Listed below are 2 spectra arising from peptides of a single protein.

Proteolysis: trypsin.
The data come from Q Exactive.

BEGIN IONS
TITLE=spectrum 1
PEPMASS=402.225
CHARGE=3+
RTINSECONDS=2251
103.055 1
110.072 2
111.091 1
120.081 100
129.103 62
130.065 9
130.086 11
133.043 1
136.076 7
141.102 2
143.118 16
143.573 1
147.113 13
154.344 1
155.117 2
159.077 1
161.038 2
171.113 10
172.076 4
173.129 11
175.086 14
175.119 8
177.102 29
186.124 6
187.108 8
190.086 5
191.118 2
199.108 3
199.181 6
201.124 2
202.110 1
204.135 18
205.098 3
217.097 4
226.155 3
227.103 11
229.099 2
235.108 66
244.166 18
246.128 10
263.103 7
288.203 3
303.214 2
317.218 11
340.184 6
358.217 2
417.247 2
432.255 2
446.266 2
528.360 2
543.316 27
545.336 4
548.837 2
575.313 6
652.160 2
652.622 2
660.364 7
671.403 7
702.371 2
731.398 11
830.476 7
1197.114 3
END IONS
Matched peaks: 147.113 -> y1 | 204.135 -> y2 | 317.218 -> y3 | 446.266 -> y4 | 543.316 -> y5 | 671.403 -> y6 | 263.103 -> b2 | 129.103 -> y1-H2O | 130.086 -> y1-NH3 | 186.124 -> y2-H2O | 187.108 -> y2-NH3 | 235.108 -> a2 | 143.118 -> IG-CO internal | 159.077 -> AS internal | 171.113 -> IG internal | 173.129 -> SI-CO internal | 199.108 -> PE-CO internal | 201.124 -> SI internal | 226.155 -> KP internal | 227.103 -> PE internal | 340.184 -> PEI internal | 120.081 -> imm. F
Leading candidate: DFASIKPEIGK
Estimated confidence: 0.99
Not ruled out: none

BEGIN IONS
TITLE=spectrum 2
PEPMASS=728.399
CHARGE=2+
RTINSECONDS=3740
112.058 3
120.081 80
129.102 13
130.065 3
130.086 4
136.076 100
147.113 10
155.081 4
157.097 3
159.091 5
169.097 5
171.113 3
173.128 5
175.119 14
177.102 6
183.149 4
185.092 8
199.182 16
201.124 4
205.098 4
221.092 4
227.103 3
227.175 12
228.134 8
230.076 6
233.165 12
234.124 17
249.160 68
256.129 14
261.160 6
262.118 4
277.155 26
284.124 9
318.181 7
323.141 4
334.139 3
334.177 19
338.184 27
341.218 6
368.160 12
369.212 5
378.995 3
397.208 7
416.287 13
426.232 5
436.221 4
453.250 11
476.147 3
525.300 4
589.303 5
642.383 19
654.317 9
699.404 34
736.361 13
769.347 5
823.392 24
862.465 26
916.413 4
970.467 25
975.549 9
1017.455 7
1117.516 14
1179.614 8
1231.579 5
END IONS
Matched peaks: 147.113 -> y1 | 416.287 -> y4 | 642.383 -> y6 | 699.404 -> y7 | 862.465 -> y8 | 975.549 -> y9 | 277.155 -> b2 | 334.177 -> b3 | 129.102 -> y1-H2O | 130.086 -> y1-NH3 | 249.160 -> a2 | 155.081 -> GP internal | 171.113 -> GL internal | 177.102 -> GF-CO internal | 205.098 -> GF internal | 221.092 -> YG internal | 227.103 -> PE internal | 233.165 -> FL-CO internal | 261.160 -> FL internal | 284.124 -> GPE internal | 318.181 -> GFL internal | 368.160 -> YGF internal | 397.208 -> PEGL internal | 120.081 -> imm. F | 136.076 -> imm. Y
Leading candidate: LYGFLYGPEGLVK
Estimated confidence: 0.99
Not ruled out: none
Another precursor seems to contribute: LLNFFSPVSDYR/2 at m/z 729.38, with 175.119 -> y1 | 227.175 -> b2 | 338.184 -> y2 | 341.218 -> b3 | 736.361 -> y6 | 823.392 -> y7 | 970.467 -> y8 | 1231.579 -> y10

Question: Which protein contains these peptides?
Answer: Pyrophosphate--fructose 6-phosphate 1-phosphotransferase (pfp, S5ZR87, Treponema pedis).

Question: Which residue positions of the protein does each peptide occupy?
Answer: DFASIKPEIGK (24-34), LYGFLYGPEGLVK (106-118).

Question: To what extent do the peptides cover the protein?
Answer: 24 of its 563 residues (4%).